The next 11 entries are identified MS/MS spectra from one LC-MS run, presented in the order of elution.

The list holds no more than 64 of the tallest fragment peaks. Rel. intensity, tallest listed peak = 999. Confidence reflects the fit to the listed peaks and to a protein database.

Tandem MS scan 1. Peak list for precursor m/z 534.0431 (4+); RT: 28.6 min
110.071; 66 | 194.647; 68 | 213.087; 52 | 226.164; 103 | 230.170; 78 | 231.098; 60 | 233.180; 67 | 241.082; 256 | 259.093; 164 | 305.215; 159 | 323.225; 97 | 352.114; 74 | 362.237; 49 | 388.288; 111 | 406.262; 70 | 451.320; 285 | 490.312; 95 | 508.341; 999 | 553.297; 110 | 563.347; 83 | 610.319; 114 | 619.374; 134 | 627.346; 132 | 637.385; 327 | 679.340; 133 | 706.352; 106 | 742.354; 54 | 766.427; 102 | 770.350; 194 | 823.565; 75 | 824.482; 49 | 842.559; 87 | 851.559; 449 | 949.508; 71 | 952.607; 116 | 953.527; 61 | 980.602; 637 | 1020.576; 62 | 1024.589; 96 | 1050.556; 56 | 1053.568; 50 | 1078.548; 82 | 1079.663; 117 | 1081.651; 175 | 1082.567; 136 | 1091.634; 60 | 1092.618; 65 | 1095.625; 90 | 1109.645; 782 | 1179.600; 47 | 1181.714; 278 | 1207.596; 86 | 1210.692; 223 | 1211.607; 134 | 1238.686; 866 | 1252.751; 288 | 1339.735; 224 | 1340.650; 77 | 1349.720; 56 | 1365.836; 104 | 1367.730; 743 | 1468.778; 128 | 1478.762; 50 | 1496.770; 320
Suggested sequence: (+304.21)-GGK(+304.21)EEEEEEGK(+304.21) [99%]
Explained intensity: 67%
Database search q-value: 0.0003
Protein match: Secretogranin-1 (Chgb, O35314)
Peak identities: 226.164 = y1^2, 231.098 = int. EE-CO, 241.082 = int. EE-H2O, 259.093 = int. EE, 305.215 = whole tag, 362.237 = b1, 451.320 = y1, 508.341 = y2, 619.374 = y3-H2O, 637.385 = y3, 766.427 = y4, 823.565 = a3, 851.559 = b3, 952.607 = a4, 980.602 = b4, 1081.651 = a5, 1091.634 = b5-H2O, 1092.618 = b5-NH3, 1109.645 = b5, 1210.692 = a6, 1238.686 = b6, 1339.735 = a7, 1349.720 = b7-H2O, 1367.730 = b7, 1468.778 = a8, 1478.762 = b8-H2O, 1496.770 = b8

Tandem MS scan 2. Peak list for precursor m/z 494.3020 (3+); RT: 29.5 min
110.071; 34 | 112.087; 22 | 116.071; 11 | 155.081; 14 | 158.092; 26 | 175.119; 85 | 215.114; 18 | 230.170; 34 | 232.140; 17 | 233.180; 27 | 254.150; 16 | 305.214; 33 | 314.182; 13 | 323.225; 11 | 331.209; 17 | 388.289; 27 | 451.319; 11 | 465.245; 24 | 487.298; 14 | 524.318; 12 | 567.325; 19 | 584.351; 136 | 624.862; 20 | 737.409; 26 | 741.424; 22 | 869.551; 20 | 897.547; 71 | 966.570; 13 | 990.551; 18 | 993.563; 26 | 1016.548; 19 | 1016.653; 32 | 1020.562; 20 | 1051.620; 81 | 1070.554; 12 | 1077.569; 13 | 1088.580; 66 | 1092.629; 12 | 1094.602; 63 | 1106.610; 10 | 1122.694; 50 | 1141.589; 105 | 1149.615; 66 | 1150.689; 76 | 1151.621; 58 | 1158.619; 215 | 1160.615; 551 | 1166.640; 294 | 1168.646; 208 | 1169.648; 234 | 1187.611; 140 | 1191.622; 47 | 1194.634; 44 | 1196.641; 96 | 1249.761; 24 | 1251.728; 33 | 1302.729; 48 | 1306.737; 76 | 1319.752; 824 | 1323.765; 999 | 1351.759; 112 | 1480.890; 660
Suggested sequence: (+304.21)-C(+57.02)K(+304.21)PGVVGR [90%]
Explained intensity: 23%
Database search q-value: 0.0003
Protein match: Laminin subunit beta-2 (Lamb2, P15800)
Peak identities: 112.087 = imm R-NH3, 158.092 = y1-NH3, 175.119 = y1, 215.114 = y2-NH3, 232.140 = y2, 305.214 = whole tag, 314.182 = y3-NH3, 331.209 = y3, 465.245 = b1, 487.298 = y5, 567.325 = y6-NH3, 584.351 = y6, 869.551 = a2, 897.547 = b2, 1016.653 = y7, 1051.620 = b4, 1122.694 = a5, 1150.689 = b5, 1249.761 = b6, 1480.890 = precursor

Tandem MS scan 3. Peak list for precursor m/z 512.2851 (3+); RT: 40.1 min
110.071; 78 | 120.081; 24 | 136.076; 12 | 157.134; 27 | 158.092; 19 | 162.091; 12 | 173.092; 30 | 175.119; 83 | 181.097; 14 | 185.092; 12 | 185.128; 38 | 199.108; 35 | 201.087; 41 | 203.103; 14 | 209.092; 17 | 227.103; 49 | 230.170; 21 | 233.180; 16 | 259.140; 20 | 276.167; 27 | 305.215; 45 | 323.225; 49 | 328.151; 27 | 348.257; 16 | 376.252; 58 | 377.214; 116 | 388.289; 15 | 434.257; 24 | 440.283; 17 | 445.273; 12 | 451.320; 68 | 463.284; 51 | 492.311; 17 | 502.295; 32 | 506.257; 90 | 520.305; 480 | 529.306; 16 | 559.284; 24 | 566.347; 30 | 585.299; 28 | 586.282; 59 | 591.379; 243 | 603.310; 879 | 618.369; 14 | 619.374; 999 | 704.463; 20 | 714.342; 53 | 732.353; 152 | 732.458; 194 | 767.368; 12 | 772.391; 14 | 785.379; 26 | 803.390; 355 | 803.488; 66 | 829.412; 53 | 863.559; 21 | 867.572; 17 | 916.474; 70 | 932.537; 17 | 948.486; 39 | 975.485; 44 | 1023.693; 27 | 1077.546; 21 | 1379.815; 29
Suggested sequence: (+304.21)-ASGVIAEPETTR [99%]
Explained intensity: 86%
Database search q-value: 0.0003
Protein match: Protein phosphatase Mn(2+)-dependent 1K (Ppm1k, A6K136)
Peak identities: 157.134 = int. IA-CO, 158.092 = y1-NH3, 173.092 = int. AE-CO, 175.119 = y1, 185.092 = int. TT-H2O, 185.128 = int. IA, 199.108 = int. EP-CO, 201.087 = int. AE, 203.103 = int. TT, 209.092 = int. EP-H2O, 227.103 = int. EP, 259.140 = y2-NH3, 276.167 = y2, 305.215 = whole tag, 328.151 = int. PET, 348.257 = a1, 376.252 = b1, 377.214 = y3, 445.273 = b2-H2O, 463.284 = b2, 492.311 = a3, 502.295 = b3-H2O, 506.257 = y4, 520.305 = b3, 585.299 = y5-H2O, 586.282 = y5-NH3, 591.379 = a4, 603.310 = y5, 619.374 = b4, 704.463 = a5, 714.342 = y6-H2O, 732.353 = y6, 732.458 = b5, 785.379 = y7-H2O, 803.390 = y7, 803.488 = b6, 916.474 = y8, 932.537 = b7

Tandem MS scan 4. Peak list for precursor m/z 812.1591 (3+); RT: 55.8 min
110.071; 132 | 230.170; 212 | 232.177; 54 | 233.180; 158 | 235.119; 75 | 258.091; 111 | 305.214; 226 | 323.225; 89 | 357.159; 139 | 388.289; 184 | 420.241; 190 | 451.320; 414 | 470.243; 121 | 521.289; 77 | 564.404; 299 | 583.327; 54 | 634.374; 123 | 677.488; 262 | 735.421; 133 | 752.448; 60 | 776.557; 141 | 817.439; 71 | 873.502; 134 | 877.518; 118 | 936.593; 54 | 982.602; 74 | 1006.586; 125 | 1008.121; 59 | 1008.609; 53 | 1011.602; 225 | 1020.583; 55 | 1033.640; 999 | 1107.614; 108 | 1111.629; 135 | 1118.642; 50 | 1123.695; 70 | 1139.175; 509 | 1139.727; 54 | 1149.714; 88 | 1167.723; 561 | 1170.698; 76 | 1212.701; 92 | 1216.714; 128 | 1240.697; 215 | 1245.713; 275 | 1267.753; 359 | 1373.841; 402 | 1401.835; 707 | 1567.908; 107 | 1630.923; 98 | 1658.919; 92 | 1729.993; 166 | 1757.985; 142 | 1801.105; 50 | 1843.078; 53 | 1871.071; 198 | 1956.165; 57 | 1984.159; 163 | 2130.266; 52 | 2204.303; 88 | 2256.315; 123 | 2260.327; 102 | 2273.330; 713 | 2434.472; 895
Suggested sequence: (+304.21)-DTLTK(+304.21)PHPC(+57.02)VLLK(+304.21) [99%]
Explained intensity: 64%
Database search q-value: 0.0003
Protein match: Copine-6 (Cpne6, A6KH05)
Peak identities: 110.071 = imm H, 235.119 = int. PH, 258.091 = int. PC(+57.02), 305.214 = whole tag, 357.159 = int. PC(+57.02)V, 420.241 = b1, 451.320 = y1, 470.243 = int. PC(+57.02)VL, 521.289 = b2, 564.404 = y2, 583.327 = int. PC(+57.02)VLL, 634.374 = b3, 677.488 = y3, 735.421 = b4, 776.557 = y4, 936.593 = y5, 1008.121 = y12^2, 1033.640 = y6, 1139.727 = a5, 1149.714 = b5-H2O, 1167.723 = b5, 1170.698 = y7, 1267.753 = y8, 1373.841 = a7, 1401.835 = b7, 1630.923 = a9, 1658.919 = b9, 1729.993 = a10, 1757.985 = b10, 1801.105 = y10, 1843.078 = a11, 1871.071 = b11, 1956.165 = a12, 1984.159 = b12, 2434.472 = precursor

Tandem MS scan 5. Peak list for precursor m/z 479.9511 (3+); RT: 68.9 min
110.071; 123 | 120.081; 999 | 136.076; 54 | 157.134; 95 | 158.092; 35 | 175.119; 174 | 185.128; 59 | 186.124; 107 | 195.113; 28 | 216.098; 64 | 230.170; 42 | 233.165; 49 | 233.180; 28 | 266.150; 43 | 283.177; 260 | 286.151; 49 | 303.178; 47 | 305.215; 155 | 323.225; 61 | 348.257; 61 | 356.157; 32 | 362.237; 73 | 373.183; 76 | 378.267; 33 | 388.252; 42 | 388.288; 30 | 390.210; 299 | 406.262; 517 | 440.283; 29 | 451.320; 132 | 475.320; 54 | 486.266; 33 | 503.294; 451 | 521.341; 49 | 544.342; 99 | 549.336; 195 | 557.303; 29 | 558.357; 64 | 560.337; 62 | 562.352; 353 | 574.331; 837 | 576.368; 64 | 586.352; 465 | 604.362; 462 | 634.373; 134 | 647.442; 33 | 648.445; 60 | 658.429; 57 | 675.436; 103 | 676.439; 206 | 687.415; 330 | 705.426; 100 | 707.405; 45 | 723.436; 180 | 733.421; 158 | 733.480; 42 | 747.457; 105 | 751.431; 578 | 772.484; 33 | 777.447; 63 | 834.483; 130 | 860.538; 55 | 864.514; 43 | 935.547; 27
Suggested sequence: (+304.21)-TPTFLALSQR [99%]
Explained intensity: 68%
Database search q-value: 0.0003
Protein match: NACHT and WD repeat domain containing 2 (Nwd2, A0A0G2JZT1)
Peak identities: 120.081 = imm F, 157.134 = int. LA-CO, 158.092 = y1-NH3, 175.119 = y1, 185.128 = int. LA, 216.098 = int. SQ, 286.151 = y2-NH3, 303.178 = y2, 305.215 = whole tag, 373.183 = y3-NH3, 378.267 = a1, 390.210 = y3, 406.262 = b1, 475.320 = a2, 486.266 = y4-NH3, 503.294 = y4, 557.303 = y5-NH3, 574.331 = y5, 576.368 = a3, 586.352 = b3-H2O, 604.362 = b3, 687.415 = y6, 723.436 = a4, 733.421 = b4-H2O, 751.431 = b4, 834.483 = y7, 864.514 = b5, 935.547 = b6

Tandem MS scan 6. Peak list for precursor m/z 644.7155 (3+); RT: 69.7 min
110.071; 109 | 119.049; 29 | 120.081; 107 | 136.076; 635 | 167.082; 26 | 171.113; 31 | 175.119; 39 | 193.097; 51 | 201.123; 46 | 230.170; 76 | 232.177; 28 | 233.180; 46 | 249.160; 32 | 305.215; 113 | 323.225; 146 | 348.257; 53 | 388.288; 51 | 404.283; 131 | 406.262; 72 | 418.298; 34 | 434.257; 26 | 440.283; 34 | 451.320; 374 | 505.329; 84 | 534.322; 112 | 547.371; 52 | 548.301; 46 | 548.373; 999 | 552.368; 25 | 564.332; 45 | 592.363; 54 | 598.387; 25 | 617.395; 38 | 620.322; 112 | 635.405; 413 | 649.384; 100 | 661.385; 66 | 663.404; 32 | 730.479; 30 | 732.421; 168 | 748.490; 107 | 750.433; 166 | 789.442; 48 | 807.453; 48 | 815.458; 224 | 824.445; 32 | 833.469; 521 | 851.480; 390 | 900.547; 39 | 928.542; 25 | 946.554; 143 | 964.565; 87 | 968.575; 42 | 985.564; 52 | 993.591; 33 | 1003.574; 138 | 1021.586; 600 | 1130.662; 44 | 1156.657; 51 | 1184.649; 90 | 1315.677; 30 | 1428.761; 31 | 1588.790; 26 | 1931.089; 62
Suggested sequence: (+304.21)-VTSGTTLGYLSPK(+304.21) [99%]
Explained intensity: 72%
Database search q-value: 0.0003
Peak identities: 136.076 = imm Y, 171.113 = int. LG, 201.123 = int. LS, 305.215 = whole tag, 404.283 = b1, 451.320 = y1, 505.329 = b2, 548.373 = y2, 592.363 = b3, 617.395 = y3-H2O, 635.405 = y3, 649.384 = b4, 730.479 = y4-H2O, 732.421 = b5-H2O, 748.490 = y4, 750.433 = b5, 833.469 = b6-H2O, 851.480 = b6, 946.554 = b7-H2O, 964.565 = b7, 968.575 = y6, 993.591 = a8, 1003.574 = b8-H2O, 1021.586 = b8, 1156.657 = a9, 1184.649 = b9

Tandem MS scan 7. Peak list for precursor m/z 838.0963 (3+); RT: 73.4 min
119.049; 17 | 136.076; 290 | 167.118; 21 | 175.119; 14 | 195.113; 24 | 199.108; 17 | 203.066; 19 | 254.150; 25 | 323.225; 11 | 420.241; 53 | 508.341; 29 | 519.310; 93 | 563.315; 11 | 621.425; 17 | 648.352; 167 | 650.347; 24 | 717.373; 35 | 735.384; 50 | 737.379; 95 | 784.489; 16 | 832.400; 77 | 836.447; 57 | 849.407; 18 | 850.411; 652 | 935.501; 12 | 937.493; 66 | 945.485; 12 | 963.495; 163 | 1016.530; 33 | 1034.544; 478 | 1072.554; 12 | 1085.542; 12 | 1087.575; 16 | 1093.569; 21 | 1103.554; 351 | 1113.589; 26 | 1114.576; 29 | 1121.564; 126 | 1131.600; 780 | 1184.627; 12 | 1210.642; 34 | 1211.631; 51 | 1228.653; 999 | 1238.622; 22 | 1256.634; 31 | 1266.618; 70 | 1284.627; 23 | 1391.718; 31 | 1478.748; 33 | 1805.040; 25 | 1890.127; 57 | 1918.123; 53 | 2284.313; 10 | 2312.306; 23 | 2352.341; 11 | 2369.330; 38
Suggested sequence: (+304.21)-DVESDLASYPPPTVSSSLTSR [99%]
Explained intensity: 83%
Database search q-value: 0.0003
Protein match: Protein bassoon (Bsn, O88778)
Peak identities: 136.076 = imm Y, 167.118 = int. PP-CO, 175.119 = y1, 195.113 = int. PP, 199.108 = int. PT, 203.066 = int. SD, 420.241 = b1, 519.310 = b2, 563.315 = y5, 648.352 = b3, 650.347 = y6, 717.373 = b4-H2O, 735.384 = b4, 737.379 = y7, 832.400 = b5-H2O, 836.447 = y8, 850.411 = b5, 935.501 = a6, 937.493 = y9, 945.485 = b6-H2O, 963.495 = b6, 1016.530 = b7-H2O, 1093.569 = a8, 1103.554 = b8-H2O, 1113.589 = y11-H2O, 1114.576 = y11-NH3, 1121.564 = b8, 1131.600 = y11, 1210.642 = y12-H2O, 1211.631 = y12-NH3, 1228.653 = y12, 1256.634 = precursor^2, 1266.618 = b9-H2O, 1284.627 = b9, 1391.718 = y13

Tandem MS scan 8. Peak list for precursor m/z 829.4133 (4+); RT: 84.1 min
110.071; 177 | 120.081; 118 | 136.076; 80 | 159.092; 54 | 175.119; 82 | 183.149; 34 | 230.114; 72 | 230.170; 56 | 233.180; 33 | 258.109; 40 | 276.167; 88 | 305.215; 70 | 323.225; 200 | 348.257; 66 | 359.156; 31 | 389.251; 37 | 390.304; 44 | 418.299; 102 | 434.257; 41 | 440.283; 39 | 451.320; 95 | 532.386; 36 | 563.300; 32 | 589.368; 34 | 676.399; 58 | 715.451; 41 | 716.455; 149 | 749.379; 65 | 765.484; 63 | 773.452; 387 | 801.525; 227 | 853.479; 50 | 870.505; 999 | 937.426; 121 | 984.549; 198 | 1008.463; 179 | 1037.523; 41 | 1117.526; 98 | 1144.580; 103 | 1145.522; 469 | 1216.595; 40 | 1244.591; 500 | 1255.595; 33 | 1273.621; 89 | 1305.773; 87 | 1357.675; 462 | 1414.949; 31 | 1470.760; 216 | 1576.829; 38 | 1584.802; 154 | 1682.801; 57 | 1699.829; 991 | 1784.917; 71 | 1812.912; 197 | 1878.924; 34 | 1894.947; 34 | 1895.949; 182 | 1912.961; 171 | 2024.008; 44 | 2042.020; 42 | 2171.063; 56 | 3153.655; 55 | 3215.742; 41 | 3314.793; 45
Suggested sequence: (+304.21)-EEMQDAHVILNDITQEC(+57.02)NPPSSLITR [99%]
Explained intensity: 75%
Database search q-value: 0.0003
Protein match: Integrin-linked kinase-associated serine/threonine phosphatase 2C (Ilkap, Q9Z1Z6)
Peak identities: 110.071 = imm H, 175.119 = y1, 230.114 = int. TQ, 258.109 = int. QE, 276.167 = y2, 305.215 = whole tag, 359.156 = int. TQE, 389.251 = y3, 434.257 = b1, 563.300 = b2, 589.368 = y5, 676.399 = y6, 773.452 = y7, 853.479 = y8-NH3, 870.505 = y8, 937.426 = b5, 984.549 = y9, 1008.463 = b6, 1117.526 = a7, 1144.580 = y10, 1145.522 = b7, 1216.595 = a8, 1244.591 = b8, 1273.621 = y11, 1357.675 = b9, 1470.760 = b10, 1584.802 = b11, 1682.801 = b12-NH3, 1699.829 = b12, 1784.917 = a13, 1812.912 = b13, 1895.949 = b14-H2O, 2024.008 = b15-H2O, 2042.020 = b15, 2171.063 = b16

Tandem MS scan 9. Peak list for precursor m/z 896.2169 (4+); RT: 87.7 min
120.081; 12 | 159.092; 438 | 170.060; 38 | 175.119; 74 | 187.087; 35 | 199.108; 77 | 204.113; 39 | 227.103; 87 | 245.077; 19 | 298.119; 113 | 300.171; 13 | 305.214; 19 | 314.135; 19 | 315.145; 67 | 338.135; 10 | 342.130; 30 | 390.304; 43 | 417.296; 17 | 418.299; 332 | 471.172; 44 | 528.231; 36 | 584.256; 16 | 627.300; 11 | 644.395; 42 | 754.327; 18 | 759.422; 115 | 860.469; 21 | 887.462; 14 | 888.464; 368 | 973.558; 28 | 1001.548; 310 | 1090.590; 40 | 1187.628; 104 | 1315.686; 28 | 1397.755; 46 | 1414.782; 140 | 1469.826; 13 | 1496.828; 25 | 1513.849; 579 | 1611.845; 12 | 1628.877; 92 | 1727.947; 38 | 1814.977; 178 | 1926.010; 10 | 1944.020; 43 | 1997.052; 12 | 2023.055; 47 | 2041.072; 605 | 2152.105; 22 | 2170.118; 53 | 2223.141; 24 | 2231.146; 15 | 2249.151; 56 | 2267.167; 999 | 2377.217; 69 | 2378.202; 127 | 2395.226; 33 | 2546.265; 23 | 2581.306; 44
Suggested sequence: (+304.21)-IPEDEIWQPEPESVDVPARPITNTFLER [99%]
Explained intensity: 94%
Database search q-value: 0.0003
Protein match: Amine oxidase [flavin-containing] B (Maob, P19643)
Peak identities: 120.081 = imm F, 159.092 = imm W, 175.119 = y1, 199.108 = int. PE-CO, 227.103 = int. PE, 245.077 = int. ED, 300.171 = int. IW, 305.214 = whole tag, 314.135 = int. PES, 315.145 = int. WQ, 342.130 = int. PED, 390.304 = a1, 418.299 = b1, 471.172 = int. PEDE, 528.231 = int. PESVD, 584.256 = int. PEDEI, 627.300 = int. PESVDV, 644.395 = b3, 759.422 = b4, 860.469 = a5, 888.464 = b5, 973.558 = a6, 1001.548 = b6, 1090.590 = y9, 1187.628 = b7, 1315.686 = b8, 1397.755 = y12-NH3, 1414.782 = y12, 1496.828 = y13-NH3, 1513.849 = y13, 1611.845 = y14-NH3, 1628.877 = y14, 1727.947 = y15, 1814.977 = y16, 1926.010 = y17-H2O, 1944.020 = y17, 2023.055 = y18-H2O, 2041.072 = y18, 2152.105 = y19-H2O, 2170.118 = y19, 2249.151 = y20-H2O, 2267.167 = y20, 2377.217 = y21-H2O, 2378.202 = y21-NH3, 2395.226 = y21, 2581.306 = y22

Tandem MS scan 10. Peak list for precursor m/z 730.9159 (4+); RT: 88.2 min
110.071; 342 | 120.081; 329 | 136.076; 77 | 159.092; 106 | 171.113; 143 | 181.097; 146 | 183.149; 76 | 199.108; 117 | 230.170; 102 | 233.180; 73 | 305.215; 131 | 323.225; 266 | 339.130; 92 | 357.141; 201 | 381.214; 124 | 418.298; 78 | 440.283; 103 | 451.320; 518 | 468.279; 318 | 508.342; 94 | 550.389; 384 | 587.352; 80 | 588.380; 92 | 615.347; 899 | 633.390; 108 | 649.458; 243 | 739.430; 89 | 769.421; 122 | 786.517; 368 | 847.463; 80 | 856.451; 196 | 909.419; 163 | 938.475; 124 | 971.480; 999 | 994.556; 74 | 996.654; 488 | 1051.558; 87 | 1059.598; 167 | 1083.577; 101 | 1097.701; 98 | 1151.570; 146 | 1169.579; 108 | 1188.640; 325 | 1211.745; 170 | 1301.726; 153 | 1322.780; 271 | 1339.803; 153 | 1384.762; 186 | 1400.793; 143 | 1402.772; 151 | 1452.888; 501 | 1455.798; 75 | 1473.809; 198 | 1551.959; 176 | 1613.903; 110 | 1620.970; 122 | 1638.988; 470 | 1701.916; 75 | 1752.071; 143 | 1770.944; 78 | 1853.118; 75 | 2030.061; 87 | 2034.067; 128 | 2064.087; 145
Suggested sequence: (+304.21)-YFPGSDPTLSVLQNTPIHVVK(+304.21) [99%]
Explained intensity: 69%
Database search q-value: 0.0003
Protein match: Sacsin (Sacs, D4A1D3)
Peak identities: 110.071 = imm H, 120.081 = imm F, 136.076 = imm Y, 171.113 = int. PT-CO, 181.097 = int. PT-H2O, 199.108 = int. PT, 305.215 = whole tag, 357.141 = int. PGSD, 440.283 = a1, 451.320 = y1, 468.279 = b1, 550.389 = y2, 587.352 = a2, 615.347 = b2, 649.458 = y3, 769.421 = b4, 786.517 = y4, 856.451 = b5, 971.480 = b6, 996.654 = y6, 1097.701 = y7, 1151.570 = b8-H2O, 1169.579 = b8, 1211.745 = y8, 1322.780 = y9-NH3, 1339.803 = y9, 1452.888 = y10, 1551.959 = y11, 1620.970 = y12-H2O, 1638.988 = y12, 1752.071 = y13, 1853.118 = y14

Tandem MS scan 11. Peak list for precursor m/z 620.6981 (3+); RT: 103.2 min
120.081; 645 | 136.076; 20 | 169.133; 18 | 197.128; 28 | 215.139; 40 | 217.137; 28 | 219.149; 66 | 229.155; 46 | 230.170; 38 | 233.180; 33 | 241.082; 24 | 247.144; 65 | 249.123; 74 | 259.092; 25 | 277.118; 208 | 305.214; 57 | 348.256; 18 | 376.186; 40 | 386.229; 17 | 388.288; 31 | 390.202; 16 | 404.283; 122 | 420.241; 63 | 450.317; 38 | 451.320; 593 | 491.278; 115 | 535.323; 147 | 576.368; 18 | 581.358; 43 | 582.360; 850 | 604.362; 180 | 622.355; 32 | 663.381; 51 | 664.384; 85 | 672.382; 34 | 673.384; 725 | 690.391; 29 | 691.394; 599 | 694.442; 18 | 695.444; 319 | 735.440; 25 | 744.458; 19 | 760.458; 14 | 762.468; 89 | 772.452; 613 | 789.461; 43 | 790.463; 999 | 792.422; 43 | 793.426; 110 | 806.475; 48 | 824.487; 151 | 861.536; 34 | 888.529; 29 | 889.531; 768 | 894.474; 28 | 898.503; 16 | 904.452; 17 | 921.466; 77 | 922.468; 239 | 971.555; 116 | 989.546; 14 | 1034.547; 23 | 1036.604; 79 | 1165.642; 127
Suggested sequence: (+304.21)-DALSVVFEIMK(+304.21) [99%]
Explained intensity: 82%
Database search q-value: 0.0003
Protein match: Small ribosomal subunit protein mS27 (Mrps27, D4A3E8)
Peak identities: 120.081 = imm F, 219.149 = int. VF-CO, 247.144 = int. VF, 249.123 = int. FE-CO, 277.118 = int. FE, 305.214 = whole tag, 376.186 = int. VFE, 390.202 = int. FEI, 420.241 = b1, 451.320 = y1, 491.278 = b2, 576.368 = a3, 582.360 = y2, 604.362 = b3, 673.384 = b4-H2O, 691.394 = b4, 695.444 = y3, 762.468 = a5, 772.452 = b5-H2O, 790.463 = b5, 806.475 = y4-H2O, 824.487 = y4, 861.536 = a6, 889.531 = b6, 971.555 = y5, 1036.604 = b7, 1165.642 = b8

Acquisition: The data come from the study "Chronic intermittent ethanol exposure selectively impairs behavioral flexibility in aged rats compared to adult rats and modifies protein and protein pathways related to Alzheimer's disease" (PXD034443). Species of origin: Rattus norvegicus. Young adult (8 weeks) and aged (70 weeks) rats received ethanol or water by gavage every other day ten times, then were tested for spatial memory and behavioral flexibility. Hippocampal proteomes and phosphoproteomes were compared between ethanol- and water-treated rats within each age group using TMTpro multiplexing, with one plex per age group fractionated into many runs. Experimental condition: material: hippocampus; time: aged (70 weeks old at start); tmt mix: ethanol gavage and water gavage rats; fraction: 15. Proteolysis: trypsin. Run on Q Exactive HF.